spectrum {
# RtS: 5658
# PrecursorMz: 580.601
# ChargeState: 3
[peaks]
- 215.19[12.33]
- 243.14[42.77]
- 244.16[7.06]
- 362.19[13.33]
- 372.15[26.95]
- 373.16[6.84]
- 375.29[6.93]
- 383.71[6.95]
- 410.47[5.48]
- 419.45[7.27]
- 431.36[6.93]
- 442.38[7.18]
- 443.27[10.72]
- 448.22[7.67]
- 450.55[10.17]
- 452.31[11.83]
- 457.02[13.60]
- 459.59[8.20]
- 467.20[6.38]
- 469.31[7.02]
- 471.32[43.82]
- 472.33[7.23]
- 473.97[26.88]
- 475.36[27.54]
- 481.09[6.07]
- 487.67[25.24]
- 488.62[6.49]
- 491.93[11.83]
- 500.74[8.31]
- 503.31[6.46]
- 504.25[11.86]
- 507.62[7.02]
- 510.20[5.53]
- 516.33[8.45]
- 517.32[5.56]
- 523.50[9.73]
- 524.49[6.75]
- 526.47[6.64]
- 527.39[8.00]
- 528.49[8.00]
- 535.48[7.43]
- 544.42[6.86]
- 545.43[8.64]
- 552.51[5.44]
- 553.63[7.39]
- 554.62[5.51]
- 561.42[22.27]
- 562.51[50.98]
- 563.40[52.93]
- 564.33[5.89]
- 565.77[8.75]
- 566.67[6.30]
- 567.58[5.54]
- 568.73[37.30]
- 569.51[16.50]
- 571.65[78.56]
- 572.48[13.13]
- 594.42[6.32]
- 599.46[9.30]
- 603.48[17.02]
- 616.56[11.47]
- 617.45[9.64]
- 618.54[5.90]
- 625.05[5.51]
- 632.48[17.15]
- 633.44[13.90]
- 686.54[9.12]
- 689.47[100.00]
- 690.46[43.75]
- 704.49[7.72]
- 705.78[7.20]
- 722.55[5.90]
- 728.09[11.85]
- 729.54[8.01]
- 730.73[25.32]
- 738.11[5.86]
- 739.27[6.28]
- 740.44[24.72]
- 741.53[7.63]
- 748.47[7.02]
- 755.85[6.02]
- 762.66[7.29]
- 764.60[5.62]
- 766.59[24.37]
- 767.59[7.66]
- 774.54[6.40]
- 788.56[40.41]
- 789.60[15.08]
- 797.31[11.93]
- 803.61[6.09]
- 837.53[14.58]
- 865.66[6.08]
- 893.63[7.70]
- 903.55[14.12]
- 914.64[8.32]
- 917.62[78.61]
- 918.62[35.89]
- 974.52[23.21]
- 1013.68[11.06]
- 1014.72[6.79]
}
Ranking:
  FDDQSFYAYQLNTK (prob. 99%)
Mods: none; Calculated monoisotopic mass: 1738.7839 Da; Share of listed intensity explained: 15%; Backbone bonds with an ion: 6 of 13; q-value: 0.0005; Species: Bacillus subtilis; Precursor neutral mass: 1738.781 Da
Labelled peaks: [(362.19, "y_3"), (419.45, "y_7^2"), (443.27, "b_7-H2O^2"), (452.31, "b_7^2"), (475.36, "y_4"), (500.74, "y_8^2"), (603.48, "y_5"), (740.44, "b_6"), (741.53, "b_6 M+1"), (748.47, "y_6-H2O"), (766.59, "y_6"), (767.59, "y_6 M+1"), (797.31, "y_13^2 or b_13^2"), (837.53, "y_7"), (903.55, "b_7"), (974.52, "b_8")]

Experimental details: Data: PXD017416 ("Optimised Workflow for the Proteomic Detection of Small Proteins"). Sample source (organism): Bacillus subtilis subsp. subtilis str. 168. The proteins were cleaved with trypsin. Fragmentation mode: CID. Low-resolution MS/MS; allow 0.5 m/z on fragment masses.